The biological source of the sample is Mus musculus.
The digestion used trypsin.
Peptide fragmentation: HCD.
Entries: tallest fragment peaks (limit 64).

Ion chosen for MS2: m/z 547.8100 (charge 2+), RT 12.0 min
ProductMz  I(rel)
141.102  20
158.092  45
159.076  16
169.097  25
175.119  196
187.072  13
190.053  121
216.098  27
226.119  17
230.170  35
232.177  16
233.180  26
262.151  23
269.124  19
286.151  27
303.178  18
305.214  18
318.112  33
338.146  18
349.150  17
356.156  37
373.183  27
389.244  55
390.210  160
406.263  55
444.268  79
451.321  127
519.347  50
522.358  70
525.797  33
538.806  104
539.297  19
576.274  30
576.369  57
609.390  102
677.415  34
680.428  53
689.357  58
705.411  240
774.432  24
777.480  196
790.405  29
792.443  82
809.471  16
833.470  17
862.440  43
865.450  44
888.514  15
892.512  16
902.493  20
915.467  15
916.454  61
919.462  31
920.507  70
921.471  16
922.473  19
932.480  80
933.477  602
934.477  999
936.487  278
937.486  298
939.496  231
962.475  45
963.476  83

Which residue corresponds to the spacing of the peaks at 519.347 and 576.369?
gap=57.022; residue=glycine (G); residue mass=57.021

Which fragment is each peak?
y(1)-NH3 (158.092), y(1) (175.119), y(2)-NH3 (286.151), y(2) (303.178), tag ion (305.214), y(3)-NH3 (373.183), y(3) (390.210), b(1) (406.263), b(2) (519.347), parent-H2O++ (538.806), parent-NH3++ (539.297), y(5) (576.274), b(3) (576.369), a(4) (677.415), y(6) (689.357), b(4) (705.411), b(5)-H2O (774.432), b(5) (792.443), a(6) (892.512), b(6)-H2O (902.493), b(6) (920.507)

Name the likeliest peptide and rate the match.
1) [+304.2071]-TLGESQR | 99%